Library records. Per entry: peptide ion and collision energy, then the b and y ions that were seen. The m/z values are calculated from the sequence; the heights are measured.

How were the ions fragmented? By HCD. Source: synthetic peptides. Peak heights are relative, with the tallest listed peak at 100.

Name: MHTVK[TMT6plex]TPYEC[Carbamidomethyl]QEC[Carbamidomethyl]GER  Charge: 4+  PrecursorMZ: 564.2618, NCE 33
175.119 29 y_1
261.110 9 y_4²⁺
269.107 51 b_2
361.183 49 y_3
370.154 15 b_3
413.744 23 b_5²⁺
464.268 86 b_6²⁺
469.676 13 y_7²⁺
512.794 18 b_7²⁺
521.214 100 y_4
594.326 64 b_8²⁺
650.256 83 y_5
658.847 84 b_9²⁺
738.862 20 b_10²⁺
778.315 29 y_6
938.345 21 y_7

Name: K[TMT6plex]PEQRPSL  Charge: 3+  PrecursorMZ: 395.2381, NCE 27
132.102 12 y_1
228.163 4 b_2²⁺
292.684 4 b_3²⁺
316.187 9 y_3
413.725 100 y_7²⁺
434.764 15 b_5²⁺
455.318 20 b_2
472.288 13 y_4
526.806 16 b_7²⁺
600.346 52 y_5
729.389 53 y_6
826.442 5 y_7

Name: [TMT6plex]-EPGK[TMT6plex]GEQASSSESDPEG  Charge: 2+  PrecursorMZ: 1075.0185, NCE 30
302.135 12 y_3
359.213 11 b_1
417.162 1 y_4
628.356 4 b_8²⁺
671.872 2 b_9²⁺
715.388 2 b_10²⁺
758.904 2 b_11²⁺
823.425 9 b_12²⁺
866.941 5 b_13²⁺
870.545 1 b_4
895.916 4 y_16²⁺
924.455 100 b_14²⁺
972.981 2 b_15²⁺
1037.502 7 b_16²⁺
1255.705 1 b_8
1847.902 1 b_14

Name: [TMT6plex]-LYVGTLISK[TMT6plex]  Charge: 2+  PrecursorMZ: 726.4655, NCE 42
343.254 100 b_1
376.276 34 y_1
463.308 51 y_2
506.318 64 b_2
576.392 21 y_3
605.386 18 b_3
662.407 13 b_4
689.476 9 y_4
763.455 16 b_5
790.524 5 y_5
847.545 17 y_6
876.539 10 b_6
946.613 6 y_7
989.623 2 b_7
1109.677 2 y_8

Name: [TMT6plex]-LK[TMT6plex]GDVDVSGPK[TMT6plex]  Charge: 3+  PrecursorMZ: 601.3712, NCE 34
237.168 5 y_2²⁺
265.679 1 y_3²⁺
343.254 3 b_1
350.760 4 b_2²⁺
376.276 5 y_1
379.270 1 b_3²⁺
436.784 75 b_4²⁺
473.328 14 y_2
486.318 8 b_5²⁺
530.350 17 y_3
543.832 100 b_6²⁺
593.366 26 b_7²⁺
617.382 29 y_4
636.882 16 b_8²⁺
665.393 9 b_9²⁺
716.450 20 y_5
730.430 4 y_10²⁺
831.477 5 y_6
872.561 1 b_4
930.546 11 y_7
1086.656 3 b_6

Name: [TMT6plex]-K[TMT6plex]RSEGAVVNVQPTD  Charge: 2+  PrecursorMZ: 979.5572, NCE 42
235.092 28 y_2
332.145 18 y_3
587.428 4 b_1
593.869 29 b_7²⁺
643.403 16 b_8²⁺
700.425 100 b_9²⁺
743.529 5 b_2
749.959 13 b_10²⁺
813.988 7 b_11²⁺
959.604 5 b_4
1087.662 3 b_6
1186.731 5 b_7
1285.799 5 b_8
1399.842 11 b_9

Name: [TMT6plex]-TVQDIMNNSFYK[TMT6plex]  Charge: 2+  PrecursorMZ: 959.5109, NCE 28
331.218 31 b_1
376.276 59 y_1
430.286 41 b_2
539.339 31 y_2
558.345 25 b_3
673.372 100 b_4
686.407 18 y_3
773.440 19 y_4
786.456 38 b_5
794.406 4 y_11²⁺
887.482 16 y_5
917.496 25 b_6
1001.525 19 y_6
1031.539 10 b_7
1132.566 25 y_7
1145.582 9 b_8
1232.614 7 b_9
1245.650 37 y_8
1360.677 9 y_9
1379.683 6 b_10
1488.735 7 y_10
1542.746 7 b_11
1587.804 4 y_11

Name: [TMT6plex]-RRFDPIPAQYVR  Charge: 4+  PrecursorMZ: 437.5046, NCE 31
175.119 24 y_1
219.129 1 y_3²⁺
268.827 50 b_4³⁺
271.690 2 b_2²⁺
274.187 22 y_2
301.178 24 b_5³⁺
338.873 24 b_6³⁺
345.224 1 b_3²⁺
367.203 15 y_6²⁺
371.224 16 b_7³⁺
394.903 5 b_8³⁺
402.738 100 b_4²⁺
437.589 13 b_9³⁺
451.264 15 b_5²⁺
491.944 5 b_10³⁺
507.806 77 b_6²⁺
556.332 5 b_7²⁺
565.309 33 y_4
591.851 31 b_8²⁺
636.346 18 y_5
655.880 7 b_9²⁺
733.399 26 y_6
804.468 2 b_4
943.536 5 y_8

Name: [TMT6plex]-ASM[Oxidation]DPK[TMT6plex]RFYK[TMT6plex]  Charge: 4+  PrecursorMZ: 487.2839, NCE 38
301.207 2 b_1
376.276 5 y_1
388.239 2 b_2
432.945 100 y_6³⁺
471.287 31 y_7³⁺
539.339 4 y_2
650.302 6 b_4
686.407 3 y_3